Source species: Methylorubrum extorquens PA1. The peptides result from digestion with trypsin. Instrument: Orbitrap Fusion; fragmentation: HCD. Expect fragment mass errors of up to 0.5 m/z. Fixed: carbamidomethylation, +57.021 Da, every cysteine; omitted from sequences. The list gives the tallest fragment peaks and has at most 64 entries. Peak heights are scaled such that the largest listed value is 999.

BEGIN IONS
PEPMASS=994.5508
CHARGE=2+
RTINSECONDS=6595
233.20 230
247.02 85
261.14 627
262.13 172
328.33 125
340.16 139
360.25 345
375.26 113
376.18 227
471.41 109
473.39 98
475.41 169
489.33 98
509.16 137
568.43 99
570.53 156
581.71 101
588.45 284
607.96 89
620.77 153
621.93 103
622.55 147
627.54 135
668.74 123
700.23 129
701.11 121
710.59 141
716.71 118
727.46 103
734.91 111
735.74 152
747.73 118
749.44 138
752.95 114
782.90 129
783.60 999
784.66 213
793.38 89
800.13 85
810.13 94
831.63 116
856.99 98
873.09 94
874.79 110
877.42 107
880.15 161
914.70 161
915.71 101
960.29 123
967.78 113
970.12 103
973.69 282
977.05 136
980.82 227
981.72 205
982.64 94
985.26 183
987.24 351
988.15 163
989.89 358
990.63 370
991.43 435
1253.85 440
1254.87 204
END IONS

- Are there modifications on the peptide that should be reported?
  None to report.

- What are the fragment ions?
  375.26 is y3 | 783.60 is y7 | 914.70 is y8 | 1253.85 is y11 | 627.54 is y11++ | 261.14 is b2 | 360.25 is b3 | 473.39 is b4 | 588.45 is b5 | 735.74 is b6 | 471.41 is y4-NH3 | 570.53 is b5-H2O | 233.20 is a2 | 784.66 is y7 isotope | 915.71 is y8 isotope | 1254.87 is y11 isotope

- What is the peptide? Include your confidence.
  LFVLDFPELMPPTLISR
Match probability: 0.99

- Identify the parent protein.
  Glutathione synthetase (gshB, A0AAX3WL19), residues 126 to 142.